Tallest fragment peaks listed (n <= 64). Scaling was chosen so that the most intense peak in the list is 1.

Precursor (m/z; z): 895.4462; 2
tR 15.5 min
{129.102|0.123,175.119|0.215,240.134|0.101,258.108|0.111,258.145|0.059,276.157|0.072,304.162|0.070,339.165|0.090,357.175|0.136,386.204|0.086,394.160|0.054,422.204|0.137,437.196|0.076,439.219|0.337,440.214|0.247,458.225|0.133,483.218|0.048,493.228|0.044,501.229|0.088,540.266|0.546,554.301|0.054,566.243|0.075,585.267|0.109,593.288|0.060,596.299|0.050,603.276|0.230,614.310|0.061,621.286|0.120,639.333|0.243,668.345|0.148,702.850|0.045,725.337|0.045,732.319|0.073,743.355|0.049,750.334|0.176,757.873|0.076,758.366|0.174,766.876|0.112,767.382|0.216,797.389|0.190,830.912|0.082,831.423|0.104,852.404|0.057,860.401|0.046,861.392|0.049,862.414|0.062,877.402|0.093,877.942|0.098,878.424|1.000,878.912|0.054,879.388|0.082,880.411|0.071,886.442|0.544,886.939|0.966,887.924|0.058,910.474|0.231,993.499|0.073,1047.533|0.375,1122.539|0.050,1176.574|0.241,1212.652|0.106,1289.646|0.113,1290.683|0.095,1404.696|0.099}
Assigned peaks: 175.119 y1; 304.162 y2; 554.301 y4; 668.345 y5; 797.389 y6; 910.474 y7; 1047.533 y8; 1176.574 y9; 1289.646 y10; 1404.696 y11; 702.850 y11++; 766.876 y12++; 830.912 y13++; 258.145 b2; 386.204 b3; 501.229 b4; 614.310 b5; 743.355 b6; 880.411 b7; 993.499 b8; 1122.539 b9; 757.873 y12-H2O++; 758.366 y12-NH3++; 240.134 b2-H2O; 483.218 b4-H2O; 596.299 b5-H2O; 725.337 b6-H2O; 862.414 b7-H2O; 886.442 precursor-H2O++; 886.939 precursor-NH3++; 357.175 int. QDL
Possible peptides: {"EKQDLEHLENLHER": 0.99}
Mods: none | Theoretical neutral mass: 1788.8755 Da | Precursor mass error: +1.3 ppm | Bond coverage: 12 of 13 | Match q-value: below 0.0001 | From protein: Non-specific serine/threonine protein kinase (Amuc_1769, B2UMN1) | Residues whose order the peaks leave open: L11-H12

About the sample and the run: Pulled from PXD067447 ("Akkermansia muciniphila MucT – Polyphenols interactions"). Biological source: Akkermansia muciniphila ATCC BAA-835. Conditions of this sample: strain: MucT (ATCC BAA-835); material: cells; medium: basal medium; treatment: vehicle control; time: 21 h. Digestion of the proteins employed trypsin. Which instrument and fragmentation? Orbitrap Exploris 480 and HCD.